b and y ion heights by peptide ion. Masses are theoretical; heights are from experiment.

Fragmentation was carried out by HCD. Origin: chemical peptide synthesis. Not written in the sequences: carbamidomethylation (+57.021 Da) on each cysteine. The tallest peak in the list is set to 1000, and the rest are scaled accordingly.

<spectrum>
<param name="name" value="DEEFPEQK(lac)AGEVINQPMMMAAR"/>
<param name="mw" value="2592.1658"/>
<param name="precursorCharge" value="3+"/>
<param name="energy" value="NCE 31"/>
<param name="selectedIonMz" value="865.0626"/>
<masses>1518.723 1447.685 1431.627 1390.664 1332.559 1261.621 1203.516 1162.553 1110.534 1075.458 1049.469 988.474 935.426 923.952 875.342 829.881 807.367 772.859 710.315 695.836 602.262 579.274 573.751 521.188 448.234 404.187 374.119 355.661 246.156 245.077 175.119</masses>
<heights>10 88 17 19 67 52 35 154 32 27 300 46 209 77 23 34 1000 102 105 14 47 223 22 130 96 169 568 16 97 470 403</heights>
<assignment>"y(14)" "y(13)" "b(12)" "y(12)" "b(11)" "y(11)" "b(10)" "y(10)" "y(19)²⁺" "b(8)" "y(9)" "y(17)²⁺" "y(8)" "y(16)²⁺" "b(7)" "b(14)²⁺" "y(7)" "b(13)²⁺" "y(6)" "y(12)²⁺" "b(10)²⁺" "y(5)" "b(9)²⁺" "b(4)" "y(4)" "y(7)²⁺" "b(3)" "y(6)²⁺" "y(2)" "b(2)" "y(1)"</assignment>
</spectrum>

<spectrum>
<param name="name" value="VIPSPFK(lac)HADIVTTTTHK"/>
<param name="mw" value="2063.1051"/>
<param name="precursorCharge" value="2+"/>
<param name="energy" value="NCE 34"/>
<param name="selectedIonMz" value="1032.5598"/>
<masses>1851.960 1667.875 1423.754 1223.638 1164.605 1086.579 1015.542 926.484 900.515 877.957 834.441 787.431 712.381 688.362 612.323 587.315 486.267 385.219 284.172 213.160 147.113</masses>
<heights>187 160 207 834 277 572 440 1000 285 235 894 296 236 375 109 277 174 225 698 306 174</heights>
<assignment>"y(16)" "y(14)" "y(12)" "y(11)" "b(10)" "y(10)" "y(9)" "y(16)²⁺" "y(8)" "y(15)²⁺" "y(14)²⁺" "y(7)" "y(12)²⁺" "y(6)" "y(11)²⁺" "y(5)" "y(4)" "y(3)" "y(2)" "b(2)" "y(1)"</assignment>
</spectrum>

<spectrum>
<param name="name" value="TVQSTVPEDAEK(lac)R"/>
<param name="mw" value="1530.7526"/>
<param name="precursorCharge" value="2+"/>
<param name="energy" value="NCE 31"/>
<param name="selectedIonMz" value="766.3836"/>
<masses>1331.644 1203.585 1157.532 1116.553 1015.505 916.437 819.384 690.342 679.328 666.326 616.330 575.315 517.262 508.256 458.722 416.214 410.196 375.235 329.182 201.123 175.119</masses>
<heights>17 129 5 102 170 1000 7 34 11 5 17 155 18 8 53 35 9 103 148 204 174</heights>
<assignment>"y(11)" "y(10)" "b(11)" "y(9)" "y(8)" "y(7)" "y(6)" "y(5)" "b(12)²⁺" "y(11)²⁺" "b(6)" "y(4)" "b(5)" "y(8)²⁺" "y(7)²⁺" "b(4)" "y(6)²⁺" "y(2)" "b(3)" "b(2)" "y(1)"</assignment>
</spectrum>

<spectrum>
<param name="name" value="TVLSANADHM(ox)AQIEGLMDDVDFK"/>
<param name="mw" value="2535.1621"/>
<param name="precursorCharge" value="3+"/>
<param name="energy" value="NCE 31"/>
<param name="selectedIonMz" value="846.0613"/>
<masses>1409.662 1368.658 1281.603 1255.574 1168.530 1168.519 1127.515 1111.988 1068.472 1056.478 1039.476 982.455 940.414 909.442 899.927 882.900 869.371 738.330 657.357 623.304 564.261 528.743 520.242 508.277 409.208 401.239 314.207 294.181 201.123 147.113</masses>
<heights>28 47 23 11 216 216 33 60 9 17 120 74 30 86 56 37 179 210 19 63 33 21 25 102 168 83 125 273 1000 616</heights>
<assignment>"y(12)" "b(13)" "y(11)" "b(12)" "y(21)²⁺" "y(10)" "b(11)" "y(20)²⁺" "y(19)²⁺" "b(10)" "y(9)" "y(8)" "y(16)²⁺" "b(9)" "b(17)²⁺" "y(15)²⁺" "y(7)" "y(6)" "b(7)" "y(5)" "b(11)²⁺" "b(10)²⁺" "y(9)²⁺" "y(4)" "y(3)" "b(4)" "b(3)" "y(2)" "b(2)" "y(1)"</assignment>
</spectrum>

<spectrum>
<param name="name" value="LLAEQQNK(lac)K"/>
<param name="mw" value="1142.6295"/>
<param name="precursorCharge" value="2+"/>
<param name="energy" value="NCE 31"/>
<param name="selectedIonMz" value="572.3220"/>
<masses>1030.553 997.531 917.469 846.432 797.415 717.389 683.372 589.330 515.780 461.272 459.238 427.255 423.719 359.198 347.229 298.213 227.175 147.113</masses>
<heights>117 4 1000 247 7 276 51 125 67 152 28 60 56 23 93 113 668 81</heights>
<assignment>"y(8)" "b(8)" "y(7)" "y(6)" "b(7)" "y(5)" "b(6)" "y(4)" "y(8)²⁺" "y(3)" "y(7)²⁺" "b(4)" "y(6)²⁺" "y(5)²⁺" "y(2)" "b(3)" "b(2)" "y(1)"</assignment>
</spectrum>

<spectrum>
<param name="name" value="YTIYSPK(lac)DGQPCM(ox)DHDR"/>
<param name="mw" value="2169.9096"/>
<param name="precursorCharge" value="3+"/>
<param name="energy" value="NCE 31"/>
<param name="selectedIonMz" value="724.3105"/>
<masses>1131.431 998.906 953.907 689.267 661.817 613.290 542.232 537.708 463.237 427.205 378.202 290.146 265.118 175.119</masses>
<heights>45 20 56 73 33 24 211 28 22 339 281 282 1000 723</heights>
<assignment>"y(9)" "b(16)²⁺" "y(15)²⁺" "y(5)" "b(11)²⁺" "b(10)²⁺" "y(4)" "y(8)²⁺" "b(7)²⁺" "y(3)" "b(3)" "y(2)" "b(2)" "y(1)"</assignment>
</spectrum>

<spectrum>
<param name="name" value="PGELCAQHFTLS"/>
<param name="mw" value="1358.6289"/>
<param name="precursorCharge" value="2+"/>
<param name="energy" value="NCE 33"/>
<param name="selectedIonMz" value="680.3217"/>
<masses>1262.583 1205.562 1141.510 1076.519 1040.462 963.435 893.393 803.405 756.334 732.367 628.276 627.800 604.309 571.258 557.239 520.735 467.250 447.200 397.208 320.182 284.124 219.134 155.081 110.071 106.050</masses>
<heights>198 43 72 92 105 151 427 52 436 32 85 47 188 413 95 342 17 840 274 31 1000 114 424 341 12</heights>
<assignment>"y(11)" "y(10)" "b(10)" "y(9)" "b(9)" "y(8)" "b(8)" "y(7)" "b(7)" "y(6)" "b(6)" "b(11)²⁺" "y(5)" "b(10)²⁺" "b(5)" "b(9)²⁺" "y(4)" "b(8)²⁺" "b(4)" "y(3)" "b(3)" "y(2)" "b(2)" "imm(H)" "y(1)"</assignment>
</spectrum>

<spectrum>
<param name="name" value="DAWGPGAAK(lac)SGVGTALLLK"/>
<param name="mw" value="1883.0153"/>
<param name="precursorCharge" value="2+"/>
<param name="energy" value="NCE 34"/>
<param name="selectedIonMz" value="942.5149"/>
<masses>1511.879 1454.858 1357.805 1300.783 1229.746 1169.559 1158.709 958.593 926.437 871.561 814.540 756.443 727.932 726.321 715.471 658.450 655.283 579.858 557.402 486.365 430.172 373.281 373.151 260.197 187.071 147.113</masses>
<heights>193 280 171 142 617 39 536 1000 36 412 81 90 514 134 563 91 100 34 152 214 384 315 145 448 90 405</heights>
<assignment>"y(16)" "y(15)" "y(14)" "y(13)" "y(12)" "b(12)" "y(11)" "y(10)" "b(9)" "y(9)" "y(8)" "y(16)²⁺" "y(15)²⁺" "b(8)" "y(7)" "y(6)" "b(7)" "y(11)²⁺" "y(5)" "y(4)" "b(4)" "y(3)" "b(3)" "y(2)" "b(2)" "y(1)"</assignment>
</spectrum>

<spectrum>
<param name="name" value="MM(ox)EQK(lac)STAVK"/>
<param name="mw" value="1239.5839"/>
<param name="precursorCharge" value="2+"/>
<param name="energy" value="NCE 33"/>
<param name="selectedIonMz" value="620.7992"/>
<masses>1109.551 995.417 962.515 833.473 823.332 736.300 705.414 555.279 536.184 505.298 418.266 417.240 408.126 368.654 317.218 279.083 246.181 147.113</masses>
<heights>141 18 1000 265 23 56 364 119 58 340 127 11 124 27 104 365 157 309</heights>
<assignment>"y(9)" "b(8)" "y(8)" "y(7)" "b(6)" "b(5)" "y(6)" "y(9)²⁺" "b(4)" "y(5)" "y(4)" "y(7)²⁺" "b(3)" "b(5)²⁺" "y(3)" "b(2)" "y(2)" "y(1)"</assignment>
</spectrum>

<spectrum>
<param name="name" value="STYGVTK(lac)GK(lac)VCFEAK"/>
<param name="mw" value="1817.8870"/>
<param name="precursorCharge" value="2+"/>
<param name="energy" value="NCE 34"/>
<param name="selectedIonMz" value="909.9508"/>
<masses>1467.751 1010.498 609.288 508.240 494.261 409.172 405.206 352.150 347.193 218.150 189.087 147.113</masses>
<heights>200 398 172 149 728 1000 114 136 396 788 427 447</heights>
<assignment>"y(12)" "y(8)" "b(6)" "b(5)" "y(4)" "b(4)" "b(7)²⁺" "b(3)" "y(3)" "y(2)" "b(2)" "y(1)"</assignment>
</spectrum>

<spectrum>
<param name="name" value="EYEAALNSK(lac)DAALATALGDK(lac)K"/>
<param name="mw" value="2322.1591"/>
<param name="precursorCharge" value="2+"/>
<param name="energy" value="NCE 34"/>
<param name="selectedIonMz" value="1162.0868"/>
<masses>1759.944 1646.859 1532.817 1445.785 1245.668 1130.642 1059.604 988.567 875.483 804.446 703.398 677.314 632.361 564.230 519.277 493.193 462.256 422.156 347.229 293.113 147.113</masses>
<heights>137 271 290 211 435 317 418 408 707 605 525 112 587 385 699 171 140 296 1000 404 72</heights>
<assignment>"y(16)" "y(15)" "y(14)" "y(13)" "y(12)" "y(11)" "y(10)" "y(9)" "y(8)" "y(7)" "y(6)" "b(6)" "y(5)" "b(5)" "y(4)" "b(4)" "y(3)" "b(3)" "y(2)" "b(2)" "y(1)"</assignment>
</spectrum>

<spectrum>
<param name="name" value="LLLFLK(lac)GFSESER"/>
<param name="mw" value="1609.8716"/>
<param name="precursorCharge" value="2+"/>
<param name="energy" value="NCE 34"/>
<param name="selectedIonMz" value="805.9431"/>
<masses>1497.795 1384.711 1271.627 1124.558 1011.474 811.358 754.337 654.366 607.268 600.412 562.783 520.236 506.241 487.328 391.194 340.259 304.162 227.175 175.119</masses>
<heights>24 239 505 539 768 1000 117 10 146 14 20 42 58 107 110 234 19 617 170</heights>
<assignment>"y(12)" "y(11)" "y(10)" "y(9)" "y(8)" "y(7)" "y(6)" "b(11)²⁺" "y(5)" "b(5)" "y(9)²⁺" "y(4)" "y(8)²⁺" "b(4)" "y(3)" "b(3)" "y(2)" "b(2)" "y(1)"</assignment>
</spectrum>